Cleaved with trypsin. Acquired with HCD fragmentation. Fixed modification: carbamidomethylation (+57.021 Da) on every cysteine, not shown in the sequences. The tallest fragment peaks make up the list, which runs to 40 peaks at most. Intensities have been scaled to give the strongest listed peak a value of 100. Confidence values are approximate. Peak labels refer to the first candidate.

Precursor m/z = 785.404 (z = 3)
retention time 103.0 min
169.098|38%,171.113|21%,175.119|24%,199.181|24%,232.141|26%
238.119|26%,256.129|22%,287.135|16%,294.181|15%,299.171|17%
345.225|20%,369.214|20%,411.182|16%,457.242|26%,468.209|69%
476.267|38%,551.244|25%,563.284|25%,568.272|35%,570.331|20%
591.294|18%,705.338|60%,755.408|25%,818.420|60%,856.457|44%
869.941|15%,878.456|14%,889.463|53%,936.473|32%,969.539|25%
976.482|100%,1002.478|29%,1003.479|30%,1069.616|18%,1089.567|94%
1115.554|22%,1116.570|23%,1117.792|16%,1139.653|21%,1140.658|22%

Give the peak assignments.
y1 +R 175.119, y2 +G 232.141, y3 +I 345.225, y4 +M 476.267, y5 +D 591.294, y6 +N 705.338, y7 +I 818.420, y8 +A 889.463, y9 +S 976.482, y10 +L 1089.567, y17++ 878.456, y17-NH3++ 869.941, b4-H2O 411.182, b5-H2O 468.209, int. PA 169.098, int. GL 171.113, int. PTG-H2O 238.119, int. PTG 256.129, int. ALN 299.171, int. PTGL 369.214, int. PALNGD 568.272

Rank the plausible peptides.
[+42.0106]-STPTGLPALNGDVLSAINDMIGR - high
Likely also present: IIGSDSINSDLVAVLTNALYFK (3+), giving y2 294.181, y3 457.242, y4 570.331, y6 755.408, y7 856.457, y8 969.539, b10 1002.478, b11 1115.554, y10 1139.653